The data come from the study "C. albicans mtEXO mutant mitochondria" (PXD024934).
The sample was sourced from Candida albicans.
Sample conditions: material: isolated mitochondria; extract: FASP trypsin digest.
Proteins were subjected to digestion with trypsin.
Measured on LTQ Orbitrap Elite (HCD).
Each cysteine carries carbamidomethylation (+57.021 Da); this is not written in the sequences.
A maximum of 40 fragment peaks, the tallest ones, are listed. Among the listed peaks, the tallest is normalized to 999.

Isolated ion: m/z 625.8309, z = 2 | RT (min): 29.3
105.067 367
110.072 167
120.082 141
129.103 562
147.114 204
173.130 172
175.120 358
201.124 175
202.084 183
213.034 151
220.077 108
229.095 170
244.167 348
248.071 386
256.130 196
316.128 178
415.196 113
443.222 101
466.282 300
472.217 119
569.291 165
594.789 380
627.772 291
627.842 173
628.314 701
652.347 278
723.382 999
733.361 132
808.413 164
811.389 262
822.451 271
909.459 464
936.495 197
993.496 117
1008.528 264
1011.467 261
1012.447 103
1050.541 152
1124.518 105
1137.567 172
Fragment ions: 173.130 a2, 175.120 y1, 201.124 b2, 316.128 int SNN, 415.196 int SNNV, 466.282 y3, 569.291 y10^2, 652.347 y5, 723.382 y6, 822.451 y7, 936.495 y8, 1050.541 y9, 1137.567 y10
Proposed sequence: ISNNVAADKYR, probability 0.99
PTMs: none
Mass error: +4.6 ppm
Intensity explained: 35%
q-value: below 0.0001
Protein match: Multifunctional fusion protein (PUT2, Q5AK46)
Order not fixed by the main ion series: A7-D8, K9-Y10